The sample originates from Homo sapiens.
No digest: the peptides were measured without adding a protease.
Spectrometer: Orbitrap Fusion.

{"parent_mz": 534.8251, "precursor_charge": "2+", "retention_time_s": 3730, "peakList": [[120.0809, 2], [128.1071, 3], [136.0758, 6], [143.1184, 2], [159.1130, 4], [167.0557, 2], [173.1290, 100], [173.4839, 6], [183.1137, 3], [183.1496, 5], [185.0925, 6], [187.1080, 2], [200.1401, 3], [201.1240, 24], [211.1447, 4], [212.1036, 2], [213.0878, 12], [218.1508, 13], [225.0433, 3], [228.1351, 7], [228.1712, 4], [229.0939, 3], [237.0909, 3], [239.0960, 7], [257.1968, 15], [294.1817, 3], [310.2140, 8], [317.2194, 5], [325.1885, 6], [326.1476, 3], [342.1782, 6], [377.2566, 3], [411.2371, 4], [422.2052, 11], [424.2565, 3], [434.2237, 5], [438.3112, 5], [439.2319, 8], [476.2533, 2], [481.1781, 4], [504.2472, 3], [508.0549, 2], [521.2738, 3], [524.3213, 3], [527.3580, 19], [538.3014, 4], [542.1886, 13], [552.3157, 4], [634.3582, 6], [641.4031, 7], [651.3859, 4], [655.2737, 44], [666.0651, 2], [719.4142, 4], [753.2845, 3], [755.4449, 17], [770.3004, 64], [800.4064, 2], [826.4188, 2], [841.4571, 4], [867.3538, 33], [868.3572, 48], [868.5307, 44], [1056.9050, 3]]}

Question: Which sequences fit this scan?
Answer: SILNNPIVKA (0.99)

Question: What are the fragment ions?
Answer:
173.1290	a2
183.1137	b2-H2O
200.1401	y2-H2O
201.1240	b2
218.1508	y2
310.2140	internal PIV
317.2194	y3
325.1885	internal NPI
326.1476	internal NNP
342.1782	internal LNN
424.2565	internal NPIV
438.3112	internal PIVK
439.2319	internal LNNP
527.3580	y5
641.4031	y6
755.4449	y7
868.5307	y8